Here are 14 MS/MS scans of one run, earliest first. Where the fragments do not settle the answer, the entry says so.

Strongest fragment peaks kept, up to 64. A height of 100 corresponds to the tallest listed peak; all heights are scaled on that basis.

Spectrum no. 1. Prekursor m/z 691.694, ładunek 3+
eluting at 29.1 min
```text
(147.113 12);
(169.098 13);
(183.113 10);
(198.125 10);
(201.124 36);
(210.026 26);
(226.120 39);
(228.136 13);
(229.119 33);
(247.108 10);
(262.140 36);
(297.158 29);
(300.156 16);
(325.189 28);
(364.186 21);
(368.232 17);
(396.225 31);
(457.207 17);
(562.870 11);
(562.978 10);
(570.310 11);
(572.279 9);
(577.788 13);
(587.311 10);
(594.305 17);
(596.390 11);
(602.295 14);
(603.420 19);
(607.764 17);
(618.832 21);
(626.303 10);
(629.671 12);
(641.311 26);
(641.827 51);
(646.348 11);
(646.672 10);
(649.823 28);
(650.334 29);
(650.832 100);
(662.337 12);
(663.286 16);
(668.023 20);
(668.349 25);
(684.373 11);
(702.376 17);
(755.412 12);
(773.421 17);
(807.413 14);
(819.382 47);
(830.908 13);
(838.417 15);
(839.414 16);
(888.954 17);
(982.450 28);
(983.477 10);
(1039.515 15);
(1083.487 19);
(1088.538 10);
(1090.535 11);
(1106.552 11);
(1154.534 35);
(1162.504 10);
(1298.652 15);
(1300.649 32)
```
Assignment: APQVYTIPPP[Oxidation]KEQM[Oxidation]AKDK (very low, 35%)
Fragment annotation: {"650.832": "y11^2", "641.827": "y11-H2O^2", "262.140": "y2", "1300.649": "y11", "396.225": "b4", "297.158": "b3", "325.189": "internal PQV", "618.832": "y11-CH4SO^2", "364.186": "internal VYT", "773.421": "b7", "368.232": "a4", "888.954": "y15^2", "839.414": "y14^2", "602.295": "y10^2", "169.098": "b2", "830.908": "y14-NH3^2", "147.113": "y1", "755.412": "b7-H2O", "1106.552": "y9", "570.310": "y10-CH4SO^2", "1088.538": "y9-H2O"}

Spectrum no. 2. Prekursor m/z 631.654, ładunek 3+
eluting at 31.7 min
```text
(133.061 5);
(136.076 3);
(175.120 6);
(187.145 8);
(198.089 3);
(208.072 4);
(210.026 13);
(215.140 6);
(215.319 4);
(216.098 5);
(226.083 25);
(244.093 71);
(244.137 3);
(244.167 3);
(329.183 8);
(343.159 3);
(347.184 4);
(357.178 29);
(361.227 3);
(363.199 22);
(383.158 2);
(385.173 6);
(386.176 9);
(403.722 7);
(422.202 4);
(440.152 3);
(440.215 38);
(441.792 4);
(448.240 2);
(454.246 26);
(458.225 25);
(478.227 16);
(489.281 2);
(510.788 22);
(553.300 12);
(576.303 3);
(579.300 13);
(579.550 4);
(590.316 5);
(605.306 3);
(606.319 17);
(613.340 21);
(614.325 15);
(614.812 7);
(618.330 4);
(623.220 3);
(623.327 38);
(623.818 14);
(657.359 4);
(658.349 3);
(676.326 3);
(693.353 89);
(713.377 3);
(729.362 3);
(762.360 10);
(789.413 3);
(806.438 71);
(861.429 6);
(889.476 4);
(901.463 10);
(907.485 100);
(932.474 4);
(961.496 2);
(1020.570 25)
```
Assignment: TLKGETTTEAVD[Carbamidomethyl]AATAEK (low, 40%)
Fragment annotation: {"458.225": "y9-NH3^2", "762.360": "y7", "329.183": "y3-H2O", "187.145": "a2", "215.140": "b2", "861.429": "y8", "590.316": "y6", "932.474": "y9", "713.377": "b7-H2O", "448.240": "y4", "961.496": "b9"}

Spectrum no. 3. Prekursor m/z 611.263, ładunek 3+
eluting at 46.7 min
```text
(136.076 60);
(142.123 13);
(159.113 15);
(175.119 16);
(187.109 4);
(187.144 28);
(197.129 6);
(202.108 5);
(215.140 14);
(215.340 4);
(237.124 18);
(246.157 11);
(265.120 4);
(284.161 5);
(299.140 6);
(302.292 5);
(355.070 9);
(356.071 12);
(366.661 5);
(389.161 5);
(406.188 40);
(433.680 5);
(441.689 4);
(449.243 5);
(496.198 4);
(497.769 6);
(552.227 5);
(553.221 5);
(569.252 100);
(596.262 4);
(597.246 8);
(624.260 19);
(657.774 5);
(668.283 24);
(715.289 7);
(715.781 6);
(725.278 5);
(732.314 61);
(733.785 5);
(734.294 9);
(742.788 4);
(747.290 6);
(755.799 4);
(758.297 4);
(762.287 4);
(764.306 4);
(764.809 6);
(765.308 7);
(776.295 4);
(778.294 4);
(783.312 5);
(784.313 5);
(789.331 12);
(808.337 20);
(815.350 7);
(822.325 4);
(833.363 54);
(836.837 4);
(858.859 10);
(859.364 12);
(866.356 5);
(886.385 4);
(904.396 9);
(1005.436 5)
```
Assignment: ITSVDTADTATYYC[Carbamidomethyl]AR plus an aluminium ion in place of three protons (+23.958 Da), site not determined (high, 90%)
Organism: Mus musculus
Fragment annotation: {"569.252": "y4", "732.314": "y5", "136.076": "imm Y", "833.363": "y6", "406.188": "y3", "187.144": "a2", "237.124": "internal TY-CO", "175.119": "y1", "159.113": "internal SV-CO", "215.140": "b2", "246.157": "y2", "904.396": "y7", "815.350": "y6-H2O", "715.289": "y5-NH3", "197.129": "b2-H2O", "552.227": "y4-NH3", "284.161": "b3-H2O", "389.161": "y3-NH3", "366.661": "y5^2", "187.109": "internal SV", "265.120": "internal TY", "596.262": "y10^2", "886.385": "y7-H2O"}

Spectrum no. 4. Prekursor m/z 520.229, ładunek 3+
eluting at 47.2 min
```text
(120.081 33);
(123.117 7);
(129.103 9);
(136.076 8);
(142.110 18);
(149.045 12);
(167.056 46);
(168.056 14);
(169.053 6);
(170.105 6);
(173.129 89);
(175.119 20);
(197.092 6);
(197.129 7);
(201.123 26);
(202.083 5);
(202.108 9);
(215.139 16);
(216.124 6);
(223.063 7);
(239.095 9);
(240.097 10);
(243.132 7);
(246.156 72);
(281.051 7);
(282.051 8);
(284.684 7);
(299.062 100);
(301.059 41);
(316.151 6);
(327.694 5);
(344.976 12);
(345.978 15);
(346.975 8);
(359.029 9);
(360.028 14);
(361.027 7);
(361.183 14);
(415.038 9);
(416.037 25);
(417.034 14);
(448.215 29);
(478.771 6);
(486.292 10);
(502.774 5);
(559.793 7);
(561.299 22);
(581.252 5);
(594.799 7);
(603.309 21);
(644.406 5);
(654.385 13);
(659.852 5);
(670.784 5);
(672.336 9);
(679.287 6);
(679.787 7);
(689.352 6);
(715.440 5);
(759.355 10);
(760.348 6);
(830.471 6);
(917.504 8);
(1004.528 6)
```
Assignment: SLDIQC[Carbamidomethyl]EQLSDAR, carrying an aluminium ion in place of three protons (+23.958 Da) at an undetermined site (high, 90%)
Organism: Mus musculus
Fragment annotation: {"173.129": "a2", "246.156": "y2", "448.215": "y4", "201.123": "b2", "561.299": "y5", "175.119": "y1", "361.183": "y3", "672.336": "y6-NH3", "679.787": "y11^2", "689.352": "y6", "316.151": "internal LSD", "581.252": "b5", "670.784": "y11-H2O^2"}

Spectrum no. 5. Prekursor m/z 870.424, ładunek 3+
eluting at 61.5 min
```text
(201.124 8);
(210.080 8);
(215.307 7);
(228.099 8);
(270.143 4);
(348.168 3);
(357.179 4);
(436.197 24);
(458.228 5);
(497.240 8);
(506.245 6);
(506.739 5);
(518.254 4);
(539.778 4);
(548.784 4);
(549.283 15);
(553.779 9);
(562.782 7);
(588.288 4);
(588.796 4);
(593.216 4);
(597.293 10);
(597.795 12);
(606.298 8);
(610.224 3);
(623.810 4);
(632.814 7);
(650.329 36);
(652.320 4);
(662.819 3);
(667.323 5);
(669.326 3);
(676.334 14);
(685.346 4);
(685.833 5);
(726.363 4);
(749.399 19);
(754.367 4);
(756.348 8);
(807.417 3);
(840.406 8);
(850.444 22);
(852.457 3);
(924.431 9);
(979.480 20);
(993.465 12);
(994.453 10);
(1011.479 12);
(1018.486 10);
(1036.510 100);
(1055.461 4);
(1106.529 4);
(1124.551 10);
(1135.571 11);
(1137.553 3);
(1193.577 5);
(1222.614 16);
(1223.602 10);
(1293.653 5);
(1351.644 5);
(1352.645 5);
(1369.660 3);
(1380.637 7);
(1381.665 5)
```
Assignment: no peptide assigned

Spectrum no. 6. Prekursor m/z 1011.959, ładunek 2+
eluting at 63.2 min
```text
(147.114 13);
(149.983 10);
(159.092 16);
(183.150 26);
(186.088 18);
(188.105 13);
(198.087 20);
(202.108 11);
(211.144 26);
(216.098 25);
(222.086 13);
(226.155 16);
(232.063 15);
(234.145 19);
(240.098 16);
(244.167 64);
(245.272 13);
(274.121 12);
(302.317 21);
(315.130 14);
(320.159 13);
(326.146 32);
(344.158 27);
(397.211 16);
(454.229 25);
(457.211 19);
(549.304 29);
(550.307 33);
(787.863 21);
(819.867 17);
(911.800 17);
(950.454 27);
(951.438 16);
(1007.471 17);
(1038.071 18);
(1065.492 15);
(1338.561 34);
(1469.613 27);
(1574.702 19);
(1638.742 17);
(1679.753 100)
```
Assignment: NTQPIM[Carbamidomethyl]DTDGSYFVYSK (low, 40%) / NTQPIMD[Carbamidomethyl]TDGSYFVYSK (very low, 30%)
Positional isomers that this scan does not fully resolve.
Fragment annotation, taking the likeliest candidate: {"1679.753": "y14", "326.146": "b3-H2O", "1469.613": "y12", "950.454": "y8", "344.158": "b3", "216.098": "b2", "198.087": "b2-H2O", "234.145": "y2", "397.211": "y3", "1065.492": "y9", "188.105": "a2", "147.114": "y1"}

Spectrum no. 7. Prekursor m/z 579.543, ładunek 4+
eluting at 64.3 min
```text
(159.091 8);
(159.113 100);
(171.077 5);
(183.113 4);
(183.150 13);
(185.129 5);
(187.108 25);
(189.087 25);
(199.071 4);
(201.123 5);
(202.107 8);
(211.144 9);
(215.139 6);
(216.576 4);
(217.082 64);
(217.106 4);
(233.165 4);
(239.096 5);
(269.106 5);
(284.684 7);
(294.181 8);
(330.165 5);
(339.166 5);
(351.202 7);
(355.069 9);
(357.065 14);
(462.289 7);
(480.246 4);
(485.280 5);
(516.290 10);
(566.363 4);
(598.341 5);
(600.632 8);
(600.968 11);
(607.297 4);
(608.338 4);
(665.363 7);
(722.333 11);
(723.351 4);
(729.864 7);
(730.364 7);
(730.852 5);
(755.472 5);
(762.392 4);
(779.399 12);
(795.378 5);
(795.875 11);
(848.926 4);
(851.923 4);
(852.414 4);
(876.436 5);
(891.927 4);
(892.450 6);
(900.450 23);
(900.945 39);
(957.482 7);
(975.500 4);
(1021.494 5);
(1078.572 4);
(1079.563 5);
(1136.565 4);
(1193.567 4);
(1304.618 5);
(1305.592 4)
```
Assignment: SVSELPIMHQDWLNGKE[Carbamidomethyl]FK (moderate, 65%)
Fragment annotation: {"159.113": "a2", "900.945": "y14^2 iso1", "187.108": "b2", "900.450": "y14^2", "779.399": "y6", "600.968": "y14^3 iso1", "722.333": "internal PIMHQD", "600.632": "y14^3", "159.091": "imm W", "294.181": "y2", "730.364": "y11^2 iso1", "729.864": "y11^2", "665.363": "y5", "1021.494": "y16^2", "795.378": "y12^2", "1304.618": "y10-NH3", "330.165": "internal SEL", "480.246": "y3", "608.338": "y4", "891.927": "y14-NH3^2", "607.297": "internal PIMHQ", "1078.572": "y8", "762.392": "y6-NH3", "851.923": "y13^2"}

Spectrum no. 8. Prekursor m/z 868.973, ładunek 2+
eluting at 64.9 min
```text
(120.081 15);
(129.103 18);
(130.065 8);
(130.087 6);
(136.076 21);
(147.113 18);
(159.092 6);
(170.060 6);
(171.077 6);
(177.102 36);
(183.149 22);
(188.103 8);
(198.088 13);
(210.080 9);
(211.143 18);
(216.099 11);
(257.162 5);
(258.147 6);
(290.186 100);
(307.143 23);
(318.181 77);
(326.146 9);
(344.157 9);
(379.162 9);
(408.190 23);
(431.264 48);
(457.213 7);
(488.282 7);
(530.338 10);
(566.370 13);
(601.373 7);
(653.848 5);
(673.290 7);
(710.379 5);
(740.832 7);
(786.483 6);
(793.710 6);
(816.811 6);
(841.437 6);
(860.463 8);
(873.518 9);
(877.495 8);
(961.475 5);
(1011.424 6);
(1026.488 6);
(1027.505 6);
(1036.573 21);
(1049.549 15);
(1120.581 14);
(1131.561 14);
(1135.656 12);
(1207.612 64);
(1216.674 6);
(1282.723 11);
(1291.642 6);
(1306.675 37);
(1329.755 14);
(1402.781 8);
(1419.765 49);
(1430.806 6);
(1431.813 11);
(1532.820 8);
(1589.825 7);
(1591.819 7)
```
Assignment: [Carbamidomethyl]-FLLVSAGDRVTITC[Carbamidomethyl]K (moderate, 65%)
Fragment annotation: {"290.186": "a2", "318.181": "b2", "1207.612": "y11", "1419.765": "y13", "431.264": "b3", "1306.675": "y12", "177.102": "a1", "307.143": "y2", "408.190": "y3", "129.103": "y1-H2O", "147.113": "y1", "1049.549": "y9", "120.081": "imm F", "1120.581": "y10", "1329.755": "b12", "198.088": "internal SAG-H2O", "216.099": "internal SAG", "1431.813": "b13 iso1", "530.338": "b4", "877.495": "y7", "860.463": "b8", "1430.806": "b13", "130.087": "y1-NH3", "1216.674": "b11", "258.147": "internal VSA", "653.848": "y12^2", "710.379": "y13^2"}

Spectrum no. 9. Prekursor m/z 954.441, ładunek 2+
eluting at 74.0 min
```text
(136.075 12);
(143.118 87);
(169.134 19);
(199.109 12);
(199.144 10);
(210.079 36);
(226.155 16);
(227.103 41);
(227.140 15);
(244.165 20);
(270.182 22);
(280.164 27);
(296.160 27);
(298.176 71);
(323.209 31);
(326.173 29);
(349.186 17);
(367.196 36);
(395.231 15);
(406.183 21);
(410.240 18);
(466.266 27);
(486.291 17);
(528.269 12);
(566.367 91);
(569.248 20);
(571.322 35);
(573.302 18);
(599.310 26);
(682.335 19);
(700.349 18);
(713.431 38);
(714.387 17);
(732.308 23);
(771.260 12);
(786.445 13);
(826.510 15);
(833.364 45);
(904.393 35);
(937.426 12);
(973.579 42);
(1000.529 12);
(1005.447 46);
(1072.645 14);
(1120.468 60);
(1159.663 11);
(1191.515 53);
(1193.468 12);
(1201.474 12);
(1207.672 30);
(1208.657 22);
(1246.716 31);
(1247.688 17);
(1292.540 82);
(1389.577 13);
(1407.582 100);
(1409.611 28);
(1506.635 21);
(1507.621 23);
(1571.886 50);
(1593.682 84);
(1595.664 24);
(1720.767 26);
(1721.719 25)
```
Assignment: LNSLQTEDTATYYC[Carbamidomethyl]AR with an M+2 precursor (high, 90%)
Explained intensity: 15%
Organism: Mus musculus
Residues whose order the peaks leave open: L1-E7, C14-R16
Fragment annotation: {"1120.468": "y9", "1005.447": "y8", "833.364": "y6", "904.393": "y7", "732.308": "y5", "406.183": "y3", "569.248": "y4", "410.240": "b4-H2O", "136.075": "imm Y"}

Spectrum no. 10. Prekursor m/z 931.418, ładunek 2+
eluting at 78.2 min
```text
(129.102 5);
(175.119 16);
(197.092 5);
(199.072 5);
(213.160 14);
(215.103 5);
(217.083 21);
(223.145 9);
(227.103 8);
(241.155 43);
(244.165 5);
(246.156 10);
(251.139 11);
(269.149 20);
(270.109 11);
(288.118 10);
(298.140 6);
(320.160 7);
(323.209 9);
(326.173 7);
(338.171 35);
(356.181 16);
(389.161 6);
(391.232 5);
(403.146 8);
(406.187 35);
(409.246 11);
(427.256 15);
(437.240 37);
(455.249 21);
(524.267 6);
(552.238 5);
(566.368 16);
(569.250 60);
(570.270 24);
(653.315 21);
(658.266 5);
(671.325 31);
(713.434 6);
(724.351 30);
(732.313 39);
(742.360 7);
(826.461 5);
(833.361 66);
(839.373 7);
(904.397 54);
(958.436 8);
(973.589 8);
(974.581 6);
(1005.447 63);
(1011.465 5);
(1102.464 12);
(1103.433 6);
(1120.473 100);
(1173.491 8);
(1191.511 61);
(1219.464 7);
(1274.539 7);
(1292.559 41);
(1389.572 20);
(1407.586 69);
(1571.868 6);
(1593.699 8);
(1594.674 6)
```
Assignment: LTSLQ[Ammonia-loss]TDDTATYYC[Carbamidomethyl]AR (moderate, 65%)
Fragment annotation: {"1120.473": "y9", "833.361": "y6", "1005.447": "y8", "569.250": "y4", "904.397": "y7", "732.313": "y5", "406.187": "y3", "724.351": "b7-H2O", "217.083": "internal TD", "175.119": "y1", "1102.464": "y9-H2O", "270.109": "internal DTA-H2O", "288.118": "internal DTA", "246.156": "y2", "958.436": "b9", "403.146": "internal DDTA", "326.173": "internal LQ[Ammonia-loss]T", "742.360": "b7", "839.373": "b8-H2O", "389.161": "y3-NH3", "199.072": "internal TD-H2O", "1011.465": "b10-H2O"}

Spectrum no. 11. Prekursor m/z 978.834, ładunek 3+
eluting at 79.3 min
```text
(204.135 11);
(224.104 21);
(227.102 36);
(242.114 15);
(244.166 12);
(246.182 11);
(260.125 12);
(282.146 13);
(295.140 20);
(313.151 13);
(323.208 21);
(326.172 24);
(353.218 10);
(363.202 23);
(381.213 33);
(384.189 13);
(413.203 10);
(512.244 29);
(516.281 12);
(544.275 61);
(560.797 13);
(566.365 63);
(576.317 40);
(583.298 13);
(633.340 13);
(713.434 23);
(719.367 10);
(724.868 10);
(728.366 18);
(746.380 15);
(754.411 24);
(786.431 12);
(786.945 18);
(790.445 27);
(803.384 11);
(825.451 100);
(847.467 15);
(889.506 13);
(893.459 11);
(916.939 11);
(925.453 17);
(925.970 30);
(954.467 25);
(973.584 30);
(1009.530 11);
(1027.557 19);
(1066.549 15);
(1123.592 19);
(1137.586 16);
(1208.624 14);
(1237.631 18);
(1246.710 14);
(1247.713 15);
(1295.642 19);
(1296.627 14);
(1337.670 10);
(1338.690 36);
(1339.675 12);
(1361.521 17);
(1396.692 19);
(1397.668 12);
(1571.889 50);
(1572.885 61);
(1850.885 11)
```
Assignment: not identified

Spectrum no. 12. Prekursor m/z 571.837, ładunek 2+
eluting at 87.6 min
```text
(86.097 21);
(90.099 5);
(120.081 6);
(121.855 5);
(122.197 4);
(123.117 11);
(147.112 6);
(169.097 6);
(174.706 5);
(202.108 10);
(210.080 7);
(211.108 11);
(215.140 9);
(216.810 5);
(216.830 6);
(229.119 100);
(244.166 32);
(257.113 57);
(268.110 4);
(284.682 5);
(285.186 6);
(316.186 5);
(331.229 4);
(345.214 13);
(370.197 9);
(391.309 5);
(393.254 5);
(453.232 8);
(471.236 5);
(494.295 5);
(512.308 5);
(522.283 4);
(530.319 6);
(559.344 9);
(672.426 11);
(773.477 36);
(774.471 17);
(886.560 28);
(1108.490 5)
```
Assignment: [Acetyl]-DVLTITLTPK (high, 85%)
Explained intensity: 70%
Residues whose order the peaks leave open: D1-V2, T6-L7
Fragment annotation: {"229.119": "a2", "257.113": "b2", "773.477": "y7", "244.166": "y2", "886.560": "y8", "86.097": "imm L/I", "345.214": "y3", "672.426": "y6", "559.344": "y5", "215.140": "internal LT", "370.197": "b3", "453.232": "b4-H2O", "147.112": "y1", "316.186": "internal TIT", "471.236": "b4"}

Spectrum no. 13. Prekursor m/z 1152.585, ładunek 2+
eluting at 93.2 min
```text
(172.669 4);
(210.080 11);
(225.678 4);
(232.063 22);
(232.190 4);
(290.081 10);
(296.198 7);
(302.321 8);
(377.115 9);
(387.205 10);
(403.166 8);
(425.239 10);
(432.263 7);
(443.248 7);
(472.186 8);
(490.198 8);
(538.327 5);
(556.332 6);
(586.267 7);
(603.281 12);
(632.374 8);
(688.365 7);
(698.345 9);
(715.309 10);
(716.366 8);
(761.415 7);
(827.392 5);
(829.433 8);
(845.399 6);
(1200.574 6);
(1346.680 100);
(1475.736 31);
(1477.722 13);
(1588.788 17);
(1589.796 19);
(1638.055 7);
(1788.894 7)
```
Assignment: LLC[Carbamidomethyl]ESLLEP[Oxidation]GC[Carbamidomethyl]QLESLWIK (very low, 30%) / LLC[Carbamidomethyl]ESLLEPGC[Carbamidomethyl]QLESLW[Oxidation]IK (very low, 5%)
Positional isomers that this scan does not fully resolve.
Fragment annotation, taking the likeliest candidate: {"1346.680": "y11", "1475.736": "y12", "1589.796": "y13 iso1", "1588.788": "y13", "603.281": "b5", "387.205": "b3", "290.081": "internal C[Carbamidomethyl]E", "377.115": "internal C[Carbamidomethyl]ES", "698.345": "b6-H2O", "829.433": "b7", "403.166": "internal LC[Carbamidomethyl]E", "716.366": "b6", "490.198": "internal LC[Carbamidomethyl]ES", "688.365": "a6", "443.248": "internal ESLL", "1788.894": "y15"}

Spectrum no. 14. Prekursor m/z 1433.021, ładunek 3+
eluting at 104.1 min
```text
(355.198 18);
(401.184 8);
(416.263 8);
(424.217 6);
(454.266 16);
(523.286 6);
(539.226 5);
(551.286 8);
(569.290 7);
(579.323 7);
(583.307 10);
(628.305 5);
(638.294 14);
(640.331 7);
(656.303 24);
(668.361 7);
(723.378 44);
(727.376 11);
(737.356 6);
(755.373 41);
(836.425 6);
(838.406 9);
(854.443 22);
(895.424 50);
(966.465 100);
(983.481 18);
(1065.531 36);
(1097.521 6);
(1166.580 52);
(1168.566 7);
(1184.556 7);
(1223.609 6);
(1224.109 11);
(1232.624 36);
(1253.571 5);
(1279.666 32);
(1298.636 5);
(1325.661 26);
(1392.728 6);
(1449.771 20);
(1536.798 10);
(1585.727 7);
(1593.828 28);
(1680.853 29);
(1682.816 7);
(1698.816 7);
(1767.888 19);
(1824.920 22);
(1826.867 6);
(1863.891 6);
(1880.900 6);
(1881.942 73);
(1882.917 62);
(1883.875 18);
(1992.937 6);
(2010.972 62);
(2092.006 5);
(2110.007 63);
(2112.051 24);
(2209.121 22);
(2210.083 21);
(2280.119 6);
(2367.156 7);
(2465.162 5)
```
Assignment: not identified

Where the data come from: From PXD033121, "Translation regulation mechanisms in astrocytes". Source organism: Mus musculus. Protease used: trypsin. Acquisition details: instrument Q Exactive HF, fragmentation HCD.